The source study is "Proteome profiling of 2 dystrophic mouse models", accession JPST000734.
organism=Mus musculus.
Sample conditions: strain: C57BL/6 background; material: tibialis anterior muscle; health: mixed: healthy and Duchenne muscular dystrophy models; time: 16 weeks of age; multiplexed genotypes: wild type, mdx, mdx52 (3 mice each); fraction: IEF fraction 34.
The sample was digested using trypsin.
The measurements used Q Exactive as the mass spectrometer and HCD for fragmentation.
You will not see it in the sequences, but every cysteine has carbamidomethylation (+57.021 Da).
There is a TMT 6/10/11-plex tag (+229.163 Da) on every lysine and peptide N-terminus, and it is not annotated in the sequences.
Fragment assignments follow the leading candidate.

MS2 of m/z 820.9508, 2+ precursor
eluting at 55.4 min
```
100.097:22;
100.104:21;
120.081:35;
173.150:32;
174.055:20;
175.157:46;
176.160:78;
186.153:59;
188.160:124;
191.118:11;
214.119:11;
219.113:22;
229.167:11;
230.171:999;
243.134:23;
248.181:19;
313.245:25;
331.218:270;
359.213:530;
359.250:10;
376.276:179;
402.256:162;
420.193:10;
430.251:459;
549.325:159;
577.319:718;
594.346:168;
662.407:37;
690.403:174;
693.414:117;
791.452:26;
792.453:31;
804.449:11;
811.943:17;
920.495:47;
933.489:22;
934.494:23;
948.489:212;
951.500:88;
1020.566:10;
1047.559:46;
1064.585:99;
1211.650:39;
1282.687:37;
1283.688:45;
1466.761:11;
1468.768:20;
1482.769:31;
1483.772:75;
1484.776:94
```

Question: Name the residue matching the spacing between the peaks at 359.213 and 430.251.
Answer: Gap: 71.038 | Match: alanine (A) | Residue mass: 71.037

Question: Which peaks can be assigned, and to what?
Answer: {"y1+ +K": 376.276, "y2+ +W[Dioxidation]": 594.346, "y3+ +V": 693.414, "y5+ +EE": 951.500, "y6+ +L": 1064.585, "y7+ +F": 1211.650, "y8+ +A": 1282.687, "b1+ +E": 359.213, "b2+ +A": 430.251, "b3+ +F": 577.319, "b4+ +L": 690.403, "b6+ +EE": 948.489, "b7+ +V": 1047.559, "y1-NH3+": 359.250, "y4-H2O+": 804.449, "y5-H2O+": 933.489, "a1+": 331.218, "a2+": 402.256, "a3+": 549.325, "a4+": 662.407, "a6+": 920.495, "precursor-H2O++": 811.943, "int(AF-CO)": 191.118, "int(AF)": 219.113, "int(LE)": 243.134, "immonium F": 120.081, "whole tag": 230.171, "y5-H2O+ 13C": 934.494, "y8+ 13C": 1283.688}

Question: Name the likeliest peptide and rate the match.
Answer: EAFLEEVW[Dioxidation]K
Est. probability: 0.90